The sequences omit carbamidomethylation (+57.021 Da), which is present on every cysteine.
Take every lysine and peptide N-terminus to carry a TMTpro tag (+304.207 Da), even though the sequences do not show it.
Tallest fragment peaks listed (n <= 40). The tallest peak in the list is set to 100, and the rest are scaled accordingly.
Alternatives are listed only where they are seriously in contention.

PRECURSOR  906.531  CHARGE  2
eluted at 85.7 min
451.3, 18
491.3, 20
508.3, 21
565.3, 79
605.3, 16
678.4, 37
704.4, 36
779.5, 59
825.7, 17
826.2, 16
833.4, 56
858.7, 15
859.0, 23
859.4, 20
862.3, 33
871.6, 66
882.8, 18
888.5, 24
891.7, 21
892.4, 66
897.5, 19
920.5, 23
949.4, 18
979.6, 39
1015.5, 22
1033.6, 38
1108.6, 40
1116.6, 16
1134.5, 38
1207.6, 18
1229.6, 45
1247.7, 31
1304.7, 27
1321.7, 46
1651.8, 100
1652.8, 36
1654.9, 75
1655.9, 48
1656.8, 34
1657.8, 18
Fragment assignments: 451.3 is y1+ | 508.3 is y2+ | 565.3 is y3+ | 678.4 is y4+ | 779.5 is y5+ | 892.4 is y6+ | 979.6 is y7+ | 1108.6 is y8+ | 1207.6 is y9+ | 1321.7 is y10+ | 491.3 is b1+ | 605.3 is b2+ | 704.4 is b3+ | 833.4 is b4+ | 920.5 is b5+ | 1033.6 is b6+ | 1134.5 is b7+ | 1247.7 is b8+ | 1304.7 is b9+ | 1015.5 is b6-H2O+ | 1116.6 is b7-H2O+ | 1229.6 is b8-H2O+ | 897.5 is parent-H2O++
Proposed peptide: WNVESLTLGGK
Probability correct: 0.99
Runners-up: nothing close
Modified residues: only the fixed ones | Chemical formula: C70[13C]14H136N16[15N]4O23 | Theoretical neutral mass: 1811.0438 Da | Matched intensity: 58% | Precursor neutral mass: 1811.047 Da | Order not fixed by the main ion series: none

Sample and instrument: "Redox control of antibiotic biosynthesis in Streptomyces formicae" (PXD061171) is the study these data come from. Sample: Streptomyces formicae. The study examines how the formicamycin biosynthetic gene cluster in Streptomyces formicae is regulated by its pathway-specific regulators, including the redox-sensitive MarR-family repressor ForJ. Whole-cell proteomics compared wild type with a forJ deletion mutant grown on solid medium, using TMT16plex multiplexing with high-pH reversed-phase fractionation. Experimental condition: material: whole-cell biomass; medium: SFM agar; time: 5 days growth. The proteins had been digested by trypsin. Mass spectrometer: Orbitrap Eclipse. Fragmentation method: CID. Fragment masses are of low resolution, good to about 0.5 m/z.